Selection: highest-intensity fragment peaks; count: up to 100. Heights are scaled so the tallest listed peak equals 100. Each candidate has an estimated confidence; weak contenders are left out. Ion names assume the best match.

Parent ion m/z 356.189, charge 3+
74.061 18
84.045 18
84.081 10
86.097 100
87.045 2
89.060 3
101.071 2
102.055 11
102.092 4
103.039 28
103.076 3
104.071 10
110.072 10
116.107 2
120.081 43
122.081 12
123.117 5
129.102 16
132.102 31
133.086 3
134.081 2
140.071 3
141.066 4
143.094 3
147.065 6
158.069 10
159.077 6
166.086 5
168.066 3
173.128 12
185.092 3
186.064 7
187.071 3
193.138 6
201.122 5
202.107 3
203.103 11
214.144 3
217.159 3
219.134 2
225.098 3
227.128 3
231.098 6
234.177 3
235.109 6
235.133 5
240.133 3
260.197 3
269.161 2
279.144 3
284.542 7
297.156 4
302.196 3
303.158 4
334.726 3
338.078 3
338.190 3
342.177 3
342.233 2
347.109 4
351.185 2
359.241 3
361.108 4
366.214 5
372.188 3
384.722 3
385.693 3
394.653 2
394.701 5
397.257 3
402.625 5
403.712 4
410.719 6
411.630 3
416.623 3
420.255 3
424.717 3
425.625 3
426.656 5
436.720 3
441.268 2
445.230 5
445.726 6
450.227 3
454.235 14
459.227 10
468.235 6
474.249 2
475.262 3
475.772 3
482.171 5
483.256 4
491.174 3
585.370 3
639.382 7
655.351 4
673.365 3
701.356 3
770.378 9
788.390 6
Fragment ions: a1 74.061; E-H2O immonium 84.045; K-NH3 immonium 84.081; L/I immonium 86.097; E immonium 102.055; F immonium 120.081; y1 132.102; y2-H2O 201.122; a2 203.103; y2 219.134; b2 231.098; b6-H2O++ 342.177; b6++ 351.185; b7++ 424.717; b8-H2O++ 459.227; b8++ 468.235; y8-H2O++ 474.249; y8++ 483.256; a6 673.365; b6 701.356
Best candidate: TERAKDFSL
Estimated confidence: 0.99
Mods: none
Theoretical neutral mass: 1065.5455 Da
Explained intensity: 43%
Cleavages seen: 5 of 8
Protein match: Prohibitin-2 (PHB2, Q99623)
Location: 169-177
Protein's organism: Homo sapiens

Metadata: Sample source (organism): Homo sapiens. Recorded for this sample: strain: HMy2.C1R transfected with HLA-B*40:02; material: B lymphoblastoid cells; extract: HLA class I-bound peptides (W6/32 immunoaffinity, acid elution). Measurement was carried out with no protease digestion. MS instrument: Q Exactive | fragmentation: HCD.